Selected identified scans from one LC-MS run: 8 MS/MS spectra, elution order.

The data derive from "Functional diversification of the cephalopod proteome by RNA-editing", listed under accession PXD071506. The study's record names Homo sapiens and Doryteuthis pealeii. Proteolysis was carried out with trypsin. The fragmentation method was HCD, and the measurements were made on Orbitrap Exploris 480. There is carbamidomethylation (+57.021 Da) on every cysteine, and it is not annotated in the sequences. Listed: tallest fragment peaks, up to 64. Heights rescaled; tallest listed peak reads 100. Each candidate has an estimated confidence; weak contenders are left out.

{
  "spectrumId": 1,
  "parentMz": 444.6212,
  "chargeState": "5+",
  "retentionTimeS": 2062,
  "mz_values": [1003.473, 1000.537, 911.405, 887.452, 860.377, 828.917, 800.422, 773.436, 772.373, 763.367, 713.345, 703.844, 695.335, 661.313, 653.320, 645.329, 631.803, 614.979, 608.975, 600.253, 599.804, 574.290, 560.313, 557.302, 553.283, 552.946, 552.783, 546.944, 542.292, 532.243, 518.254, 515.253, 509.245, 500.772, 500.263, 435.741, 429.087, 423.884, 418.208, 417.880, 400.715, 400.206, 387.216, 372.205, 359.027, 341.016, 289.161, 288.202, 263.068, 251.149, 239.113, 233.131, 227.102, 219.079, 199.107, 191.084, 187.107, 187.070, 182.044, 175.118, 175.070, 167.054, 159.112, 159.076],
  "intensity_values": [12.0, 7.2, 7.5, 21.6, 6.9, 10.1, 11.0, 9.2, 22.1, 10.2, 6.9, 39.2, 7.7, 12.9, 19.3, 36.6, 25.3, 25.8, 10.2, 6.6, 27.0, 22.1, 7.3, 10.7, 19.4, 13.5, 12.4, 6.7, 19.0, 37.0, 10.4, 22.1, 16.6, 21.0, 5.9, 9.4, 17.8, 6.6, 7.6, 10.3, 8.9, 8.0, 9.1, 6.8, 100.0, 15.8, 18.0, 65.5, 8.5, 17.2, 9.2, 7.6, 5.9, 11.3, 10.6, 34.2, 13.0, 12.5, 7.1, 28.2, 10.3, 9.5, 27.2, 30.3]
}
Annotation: 175.118 y1 +R, 289.161 y2 +N, 532.243 y4 +NE, 645.329 y5 +L, 387.216 y6 2+ +K, 1003.473 y8 +DD, 653.320 y11 2+ +SSK, 703.844 y12 2+ +T, 772.373 y13 2+ +H, 515.253 y13 3+, 828.917 y14 2+ +L, 552.946 y14 3+, 614.979 y16 3+ +SV, 159.076 b2 +AS, 695.335 y12-NH3 2+, 763.367 y13-H2O 2+, 553.283 y14 3+ iso1
Peptide: ASSMSVLHTSSKDDKLNENR, probability 99%
Precursor error: +2.2 ppm
Intensity explained: 33%
Cleavages seen: 12 of 19
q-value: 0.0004
From protein: Isoform 4 of Kinesin light chain (P46825-4)
Position in protein: 615-634

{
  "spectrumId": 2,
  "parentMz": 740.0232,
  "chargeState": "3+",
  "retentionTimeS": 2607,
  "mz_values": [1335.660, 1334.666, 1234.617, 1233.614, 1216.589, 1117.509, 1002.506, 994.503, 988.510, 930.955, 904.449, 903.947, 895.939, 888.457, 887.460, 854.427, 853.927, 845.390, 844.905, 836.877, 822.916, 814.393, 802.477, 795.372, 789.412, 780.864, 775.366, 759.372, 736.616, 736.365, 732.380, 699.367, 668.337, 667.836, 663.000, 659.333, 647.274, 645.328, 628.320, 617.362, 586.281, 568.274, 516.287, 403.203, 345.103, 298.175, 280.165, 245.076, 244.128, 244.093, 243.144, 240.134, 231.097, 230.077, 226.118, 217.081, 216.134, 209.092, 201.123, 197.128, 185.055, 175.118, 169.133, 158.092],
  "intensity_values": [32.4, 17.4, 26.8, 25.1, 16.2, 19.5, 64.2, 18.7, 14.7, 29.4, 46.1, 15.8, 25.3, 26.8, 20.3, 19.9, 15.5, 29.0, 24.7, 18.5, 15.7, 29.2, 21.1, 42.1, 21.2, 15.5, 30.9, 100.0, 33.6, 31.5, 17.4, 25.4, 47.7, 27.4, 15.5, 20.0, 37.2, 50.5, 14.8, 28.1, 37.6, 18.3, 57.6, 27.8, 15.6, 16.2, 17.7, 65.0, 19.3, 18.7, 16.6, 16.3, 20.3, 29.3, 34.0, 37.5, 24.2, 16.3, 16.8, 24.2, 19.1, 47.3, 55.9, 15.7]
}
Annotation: 175.118 y1 +R, 647.274 y5, 775.366 y6 +K, 888.457 y7 +L, 1002.506 y8 +N, 1117.509 y9 +D, 659.333 y11 2+ +TV, 822.916 y14 2+ +KQA, 930.955 y16 2+ +SE, 245.076 b2 +DE, 1216.589 b11, 158.092 y1-NH3, 814.393 y14-NH3 2+, 217.081 a2, 345.103 int(DDN)
Peptide: DEISEKQATVDNLKDDNQR, probability 99%
Precursor error: -1.4 ppm
Intensity explained: 26%
Cleavages seen: 10 of 18
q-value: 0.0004
From protein: Kinesin heavy chain (P21613)
Position in protein: 719-737

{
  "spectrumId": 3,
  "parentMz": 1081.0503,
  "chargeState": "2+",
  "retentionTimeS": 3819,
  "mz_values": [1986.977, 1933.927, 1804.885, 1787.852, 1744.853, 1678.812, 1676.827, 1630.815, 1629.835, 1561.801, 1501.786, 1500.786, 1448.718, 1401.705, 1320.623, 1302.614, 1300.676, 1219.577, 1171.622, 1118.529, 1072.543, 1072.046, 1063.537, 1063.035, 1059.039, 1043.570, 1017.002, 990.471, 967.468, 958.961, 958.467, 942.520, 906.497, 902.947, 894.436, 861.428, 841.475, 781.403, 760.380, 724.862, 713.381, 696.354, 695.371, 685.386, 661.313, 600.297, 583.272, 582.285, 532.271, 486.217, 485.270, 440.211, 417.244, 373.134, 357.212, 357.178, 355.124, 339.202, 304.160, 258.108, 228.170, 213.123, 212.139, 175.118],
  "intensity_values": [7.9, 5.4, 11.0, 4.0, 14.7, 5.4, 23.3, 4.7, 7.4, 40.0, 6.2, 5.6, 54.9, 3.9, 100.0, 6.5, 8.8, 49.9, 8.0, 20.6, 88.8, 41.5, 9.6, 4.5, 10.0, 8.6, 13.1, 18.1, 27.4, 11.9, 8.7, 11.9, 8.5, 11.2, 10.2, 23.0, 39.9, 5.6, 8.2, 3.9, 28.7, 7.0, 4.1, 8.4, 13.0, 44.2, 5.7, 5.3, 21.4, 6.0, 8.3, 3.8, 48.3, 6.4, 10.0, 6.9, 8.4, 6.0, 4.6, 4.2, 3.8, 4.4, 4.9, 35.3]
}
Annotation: 175.118 y1 +R, 304.160 y2 +E, 417.244 y3 +L, 532.271 y4 +D, 661.313 y5 +E, 760.380 y6 +V, 861.428 y7 +T, 990.471 y8 +E, 1118.529 y9 +Q, 1219.577 y10 +T, 1320.623 y11 +T, 1448.718 y12 +K, 724.862 y12 2+, 1561.801 y13 +L, 781.403 y13 2+, 1676.827 y14 +D, 1804.885 y15 +Q, 902.947 y15 2+, 1933.927 y16 +E, 967.468 y16 2+, 1017.002 y17 2+ +V, 228.170 b2 +KV, 357.212 b3 +E, 485.270 b4 +Q, 600.297 b5 +D, 713.381 b6 +L, 841.475 b7 +K, 942.520 b8 +T, 1043.570 b9 +T, 1171.622 b10 +Q, 1300.676 b11 +E, 1401.705 b12 +T, 1500.786 b13 +V, 1629.835 b14 +E, 1744.853 b15 +D, 1986.977 b17 +LE, 1302.614 y11-H2O, 1787.852 y15-NH3, 894.436 y15-NH3 2+, 958.467 y16-H2O 2+, 958.961 y16-NH3 2+, 339.202 b3-H2O, 582.285 b5-H2O, 583.272 b5-NH3, 695.371 b6-H2O, 696.354 b6-NH3, 685.386 a6, 1072.046 precursor-H2O 2+, 1072.543 precursor-NH3 2+, 258.108 int(EQ), 355.124 int(EQD-H2O), 357.178 int(VEQ), 373.134 int(EQD), 486.217 int(EQDL), 1501.786 b13 iso1
Peptide: KVEQDLKTTQETVEDLER, probability 99%
Precursor error: -2.3 ppm
Intensity explained: 95%
Cleavages seen: 17 of 17
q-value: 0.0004

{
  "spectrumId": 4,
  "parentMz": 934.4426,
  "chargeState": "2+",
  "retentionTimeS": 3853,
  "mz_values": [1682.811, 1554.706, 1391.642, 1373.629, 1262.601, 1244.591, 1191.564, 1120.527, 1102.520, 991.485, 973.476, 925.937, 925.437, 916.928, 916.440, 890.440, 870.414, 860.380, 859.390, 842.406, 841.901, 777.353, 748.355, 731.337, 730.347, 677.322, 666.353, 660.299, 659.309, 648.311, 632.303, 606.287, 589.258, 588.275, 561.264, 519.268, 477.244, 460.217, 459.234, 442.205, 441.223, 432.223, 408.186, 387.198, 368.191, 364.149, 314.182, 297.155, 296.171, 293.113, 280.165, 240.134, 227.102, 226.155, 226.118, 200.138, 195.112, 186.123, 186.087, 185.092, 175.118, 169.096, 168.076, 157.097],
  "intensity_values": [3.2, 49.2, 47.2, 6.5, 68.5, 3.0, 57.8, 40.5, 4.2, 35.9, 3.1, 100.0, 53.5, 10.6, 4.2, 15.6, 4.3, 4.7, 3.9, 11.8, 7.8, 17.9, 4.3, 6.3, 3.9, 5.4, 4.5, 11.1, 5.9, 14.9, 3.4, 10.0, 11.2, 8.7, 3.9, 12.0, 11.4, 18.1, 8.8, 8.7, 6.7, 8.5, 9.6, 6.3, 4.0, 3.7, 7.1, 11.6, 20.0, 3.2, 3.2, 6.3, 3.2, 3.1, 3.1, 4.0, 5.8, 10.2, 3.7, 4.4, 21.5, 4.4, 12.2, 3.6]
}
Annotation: 175.118 y1 +R, 519.268 y4 +CAL, 648.311 y5 +E, 777.353 y6 +E, 890.440 y7 +L, 991.485 y8 +T, 1120.527 y9 +E, 1191.564 y10 +A, 1262.601 y11 +A, 1391.642 y12 +E, 1554.706 y13 +Y, 1682.811 y14 +K, 841.901 y14 2+, 870.414 y15 2+ +G, 186.087 b2 +QG, 314.182 b3 +K, 477.244 b4 +Y, 606.287 b5 +E, 677.322 b6 +A, 748.355 b7 +A, 973.476 y8-H2O, 1102.520 y9-H2O, 1244.591 y11-H2O, 1373.629 y12-H2O, 168.076 b2-H2O, 296.171 b3-H2O, 297.155 b3-NH3, 459.234 b4-H2O, 460.217 b4-NH3, 588.275 b5-H2O, 589.258 b5-NH3, 659.309 b6-H2O, 660.299 b6-NH3, 730.347 b7-H2O, 731.337 b7-NH3, 859.390 b8-H2O, 860.380 b8-NH3, 925.437 precursor-H2O 2+, 925.937 precursor-NH3 2+, 186.123 int(GK), 293.113 int(YE), 364.149 int(YEA), 842.406 y14 2+ iso1
Peptide: QGKYEAAETLEECALR, probability 99%
Precursor error: -4.0 ppm
Intensity explained: 87%
Cleavages seen: 13 of 15
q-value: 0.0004
From protein: Kinesin light chain (P46825)
Position in protein: 484-499

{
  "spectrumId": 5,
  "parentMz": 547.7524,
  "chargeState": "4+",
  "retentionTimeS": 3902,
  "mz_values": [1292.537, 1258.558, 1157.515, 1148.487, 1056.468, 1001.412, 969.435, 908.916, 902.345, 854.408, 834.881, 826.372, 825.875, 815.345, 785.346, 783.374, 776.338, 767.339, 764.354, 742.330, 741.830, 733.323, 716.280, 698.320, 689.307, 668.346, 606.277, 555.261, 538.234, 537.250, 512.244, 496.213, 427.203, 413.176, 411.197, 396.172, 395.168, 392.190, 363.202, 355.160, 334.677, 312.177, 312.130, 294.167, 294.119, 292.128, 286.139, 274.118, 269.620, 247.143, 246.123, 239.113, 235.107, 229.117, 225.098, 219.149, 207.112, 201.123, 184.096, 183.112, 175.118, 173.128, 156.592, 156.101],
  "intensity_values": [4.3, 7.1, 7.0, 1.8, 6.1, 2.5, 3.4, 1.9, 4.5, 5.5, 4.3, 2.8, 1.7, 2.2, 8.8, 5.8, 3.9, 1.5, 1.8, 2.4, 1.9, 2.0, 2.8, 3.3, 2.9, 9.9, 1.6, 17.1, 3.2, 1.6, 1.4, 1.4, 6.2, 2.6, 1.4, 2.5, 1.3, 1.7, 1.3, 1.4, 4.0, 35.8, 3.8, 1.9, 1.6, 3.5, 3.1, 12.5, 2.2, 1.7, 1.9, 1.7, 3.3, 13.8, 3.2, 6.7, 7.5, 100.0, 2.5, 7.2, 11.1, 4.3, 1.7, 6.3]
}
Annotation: 175.118 y1 +R, 312.177 y2 +H, 156.592 y2 2+, 427.203 y3 +D, 555.261 y4 +Q, 668.346 y5 +I, 334.677 y5 2+, 783.374 y6 +D, 392.190 y6 2+, 854.408 y7 +A, 969.435 y8 +D, 1056.468 y9 +S, 1157.515 y10 +T, 1258.558 y11 +T, 698.320 y12 2+ +H, 741.830 y13 2+ +S, 785.346 y14 2+ +S, 834.881 y15 2+ +V, 229.117 b2 +DL, 286.139 b3 +G, 294.167 y2-H2O, 537.250 y4-H2O, 538.234 y4-NH3, 269.620 y4-NH3 2+, 689.307 y12-H2O 2+, 733.323 y13-NH3 2+, 776.338 y14-H2O 2+, 825.875 y15-H2O 2+, 826.372 y15-NH3 2+, 355.160 b4-H2O, 201.123 a2, 207.112 int(SF-CO), 219.149 int(FV-CO), 225.098 int(SH), 235.107 int(SF), 239.113 int(HT), 247.143 int(FV), 274.118 int(GSF-H2O), 292.128 int(GSF), 294.119 int(SSH-H2O), 312.130 int(SSH), 411.197 int(VSSH), 413.176 int(SSHT), 742.330 y13 2+ iso1
Peptide: DLGSFVSSHTTSDADIQDHR, probability 99%
Precursor error: -1.1 ppm
Intensity explained: 86%
Cleavages seen: 17 of 19
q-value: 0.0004
From protein: Anion exchange protein (Q8I8G6)
Position in protein: 17-36

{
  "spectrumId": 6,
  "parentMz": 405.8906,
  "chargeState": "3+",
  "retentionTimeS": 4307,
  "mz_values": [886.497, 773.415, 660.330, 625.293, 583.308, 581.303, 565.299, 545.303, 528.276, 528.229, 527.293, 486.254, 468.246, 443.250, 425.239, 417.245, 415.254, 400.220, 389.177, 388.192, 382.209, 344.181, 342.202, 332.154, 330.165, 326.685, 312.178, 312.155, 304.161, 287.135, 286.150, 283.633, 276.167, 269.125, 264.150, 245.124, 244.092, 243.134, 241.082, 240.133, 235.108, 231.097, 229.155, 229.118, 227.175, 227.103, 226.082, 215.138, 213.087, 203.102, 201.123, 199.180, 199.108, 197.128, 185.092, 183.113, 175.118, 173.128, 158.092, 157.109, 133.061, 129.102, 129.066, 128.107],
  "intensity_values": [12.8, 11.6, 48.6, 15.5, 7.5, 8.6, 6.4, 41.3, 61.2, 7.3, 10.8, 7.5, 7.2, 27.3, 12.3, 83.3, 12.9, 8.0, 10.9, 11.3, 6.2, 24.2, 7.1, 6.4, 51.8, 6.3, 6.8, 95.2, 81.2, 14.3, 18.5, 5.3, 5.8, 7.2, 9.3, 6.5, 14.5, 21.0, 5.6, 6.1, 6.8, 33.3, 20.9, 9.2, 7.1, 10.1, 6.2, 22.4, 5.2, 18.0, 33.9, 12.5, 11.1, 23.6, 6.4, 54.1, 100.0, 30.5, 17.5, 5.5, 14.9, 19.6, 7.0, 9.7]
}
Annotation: 175.118 y1 +R, 304.161 y2 +E, 417.245 y3 +L, 545.303 y4 +Q, 660.330 y5 +D, 773.415 y6 +I, 886.497 y7 +L, 201.123 b2 +VT, 330.165 b3 +E, 443.250 b4 +L, 157.109 y1-H2O, 158.092 y1-NH3, 286.150 y2-H2O, 287.135 y2-NH3, 527.293 y4-H2O, 528.276 y4-NH3, 264.150 y4-H2O 2+, 183.113 b2-H2O, 312.155 b3-H2O, 425.239 b4-H2O, 173.128 a2, 415.254 a4, 199.180 int(LI-CO), 203.102 int(TE-CO), 213.087 int(TE-H2O), 215.138 int(EL-CO), 227.175 int(LI), 229.118 int(ID), 231.097 int(TE), 243.134 int(EL), 244.092 int(DQ), 342.202 int(LID), 344.181 int(TEL)
Peptide: VTELIDQLER, probability 99%
Precursor error: -0.6 ppm
Intensity explained: 78%
Cleavages seen: 8 of 9
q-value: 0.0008

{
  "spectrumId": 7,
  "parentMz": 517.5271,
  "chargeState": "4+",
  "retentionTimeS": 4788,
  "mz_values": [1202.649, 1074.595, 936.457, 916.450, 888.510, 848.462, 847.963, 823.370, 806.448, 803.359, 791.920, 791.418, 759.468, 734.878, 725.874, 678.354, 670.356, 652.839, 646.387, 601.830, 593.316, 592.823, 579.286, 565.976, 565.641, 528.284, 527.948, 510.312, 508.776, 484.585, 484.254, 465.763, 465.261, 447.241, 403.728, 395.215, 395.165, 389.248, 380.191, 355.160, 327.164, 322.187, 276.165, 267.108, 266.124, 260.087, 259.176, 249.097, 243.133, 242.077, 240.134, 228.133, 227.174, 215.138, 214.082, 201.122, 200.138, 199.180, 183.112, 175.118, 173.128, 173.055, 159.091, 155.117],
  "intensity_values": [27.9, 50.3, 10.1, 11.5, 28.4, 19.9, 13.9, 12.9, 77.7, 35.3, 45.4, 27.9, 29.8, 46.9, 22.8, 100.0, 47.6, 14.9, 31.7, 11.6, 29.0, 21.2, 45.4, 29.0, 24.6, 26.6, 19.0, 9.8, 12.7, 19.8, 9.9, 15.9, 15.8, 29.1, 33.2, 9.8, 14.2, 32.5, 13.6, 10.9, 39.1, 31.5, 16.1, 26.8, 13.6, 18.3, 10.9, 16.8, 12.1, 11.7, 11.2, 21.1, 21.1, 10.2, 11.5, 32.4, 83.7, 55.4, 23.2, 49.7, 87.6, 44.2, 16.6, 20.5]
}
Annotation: 175.118 y1 +R, 276.165 y2 +T, 389.248 y3 +L, 259.176 y4 2+ +K, 646.387 y5 +E, 759.468 y6 +L, 888.510 y7 +E, 1074.595 y8 +W, 1202.649 y9 +Q, 601.830 y9 2+, 670.356 y10 2+ +H, 447.241 y10 3+, 734.878 y11 2+ +E, 791.418 y12 2+ +I, 527.948 y12 3+, 847.963 y13 2+ +I, 565.641 y13 3+, 173.055 b2 +GD, 260.087 b3 +S, 592.823 y9-H2O 2+, 593.316 y9-NH3 2+, 725.874 y11-H2O 2+, 242.077 b3-H2O, 355.160 b4-H2O, 380.191 int(IEH), 395.165 int(EHQ), 159.091 W immonium, 528.284 y12 3+ iso1, 565.976 y13 3+ iso1, 791.920 y12 2+ iso1, 848.462 y13 2+ iso1
Peptide: GDSLIIEHQWELEKLTR, probability 99%
Precursor error: -0.2 ppm
Intensity explained: 46%
Cleavages seen: 15 of 16
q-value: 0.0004
From protein: Kinesin-like protein unc-104 (B6RJZ4)
Position in protein: 1381-1397

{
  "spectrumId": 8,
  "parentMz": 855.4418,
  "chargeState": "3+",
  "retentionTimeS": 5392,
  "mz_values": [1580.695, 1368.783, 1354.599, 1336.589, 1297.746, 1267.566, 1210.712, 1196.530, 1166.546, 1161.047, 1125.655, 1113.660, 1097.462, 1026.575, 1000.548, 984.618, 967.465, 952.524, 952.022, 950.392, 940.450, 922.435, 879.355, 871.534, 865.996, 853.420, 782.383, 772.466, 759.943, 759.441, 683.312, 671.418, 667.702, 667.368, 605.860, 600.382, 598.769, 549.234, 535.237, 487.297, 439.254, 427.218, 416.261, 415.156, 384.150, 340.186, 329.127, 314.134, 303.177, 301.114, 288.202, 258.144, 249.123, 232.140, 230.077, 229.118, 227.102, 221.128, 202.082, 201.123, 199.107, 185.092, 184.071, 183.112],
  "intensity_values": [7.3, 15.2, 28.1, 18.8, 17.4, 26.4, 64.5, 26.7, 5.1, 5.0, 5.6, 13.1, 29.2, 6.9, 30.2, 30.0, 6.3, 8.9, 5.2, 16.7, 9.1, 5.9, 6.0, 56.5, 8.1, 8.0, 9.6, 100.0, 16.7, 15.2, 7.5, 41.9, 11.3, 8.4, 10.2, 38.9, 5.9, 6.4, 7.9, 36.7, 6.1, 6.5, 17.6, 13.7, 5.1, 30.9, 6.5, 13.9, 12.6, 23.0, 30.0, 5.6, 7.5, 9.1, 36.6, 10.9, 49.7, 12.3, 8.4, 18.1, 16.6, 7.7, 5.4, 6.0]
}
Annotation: 1026.575 y9, 1125.655 y10 +V, 1297.746 y12 +AT, 950.392 b8, 1097.462 b9 +F, 1267.566 b11 +AV
Peptide: FPVDLS[+79.9663]NPFAVATVLNQEPGKLK, probability 85%
Precursor error: -2.0 ppm
Intensity explained: 9%
Cleavages seen: 5 of 22
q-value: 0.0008
From protein: Cilia- and flagella-associated protein 221 (CFAP221, Q4G0U5)
Position in protein: 313-335